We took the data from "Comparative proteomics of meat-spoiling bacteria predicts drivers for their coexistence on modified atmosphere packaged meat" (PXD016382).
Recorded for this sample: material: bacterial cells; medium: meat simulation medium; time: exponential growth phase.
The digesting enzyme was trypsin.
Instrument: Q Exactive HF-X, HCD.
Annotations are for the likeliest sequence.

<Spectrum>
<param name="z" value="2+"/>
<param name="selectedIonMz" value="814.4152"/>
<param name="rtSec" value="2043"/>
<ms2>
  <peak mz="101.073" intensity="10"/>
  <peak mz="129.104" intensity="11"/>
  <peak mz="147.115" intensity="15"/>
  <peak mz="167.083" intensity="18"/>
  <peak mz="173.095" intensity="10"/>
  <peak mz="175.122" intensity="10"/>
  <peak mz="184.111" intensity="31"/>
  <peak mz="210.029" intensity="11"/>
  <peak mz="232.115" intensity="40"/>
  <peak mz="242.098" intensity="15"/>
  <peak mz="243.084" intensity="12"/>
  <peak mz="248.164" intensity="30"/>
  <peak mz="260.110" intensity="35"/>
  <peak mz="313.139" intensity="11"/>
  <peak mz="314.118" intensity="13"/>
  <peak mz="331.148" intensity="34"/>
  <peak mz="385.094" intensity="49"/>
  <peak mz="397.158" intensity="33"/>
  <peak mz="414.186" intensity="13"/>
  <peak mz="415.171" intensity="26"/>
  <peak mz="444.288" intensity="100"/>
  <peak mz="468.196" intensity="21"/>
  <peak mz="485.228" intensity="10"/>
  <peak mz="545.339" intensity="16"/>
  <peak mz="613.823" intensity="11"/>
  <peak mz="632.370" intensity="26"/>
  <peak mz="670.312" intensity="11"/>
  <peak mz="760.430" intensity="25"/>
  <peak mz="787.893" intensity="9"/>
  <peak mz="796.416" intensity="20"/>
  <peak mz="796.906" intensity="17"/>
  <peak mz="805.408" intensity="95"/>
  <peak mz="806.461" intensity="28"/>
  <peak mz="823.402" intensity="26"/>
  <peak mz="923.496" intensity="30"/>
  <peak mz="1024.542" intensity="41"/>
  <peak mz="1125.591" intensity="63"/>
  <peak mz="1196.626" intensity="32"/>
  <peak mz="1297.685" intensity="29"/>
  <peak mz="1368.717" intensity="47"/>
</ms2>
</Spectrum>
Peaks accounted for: 101.073 [a1], 129.104 [y1-H2O], 147.115 [y1], 173.095 [internal AT], 232.115 [a2], 242.098 [b2-H2O], 243.084 [b2-NH3], 248.164 [y2], 260.110 [b2], 313.139 [b3-H2O], 314.118 [b3-NH3], 331.148 [b3], 414.186 [b4-H2O], 415.171 [b4-NH3], 444.288 [y4], 485.228 [b5-H2O], 545.339 [y5], 632.370 [y6], 760.430 [y7], 805.408 [precursor-H2O²⁺], 923.496 [y8], 1024.542 [y9], 1125.591 [y10], 1196.626 [y11], 1297.685 [y12], 1368.717 [y13]
Proposed sequence: QMATATTYQSTPVTK
Estimated probability: 99%
Mods: none; Chemical formula: C69H114N18O25S; Theoretical neutral mass: 1626.7923 Da; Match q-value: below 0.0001; Residues the ladder does not order: Q1-M2, P12-V13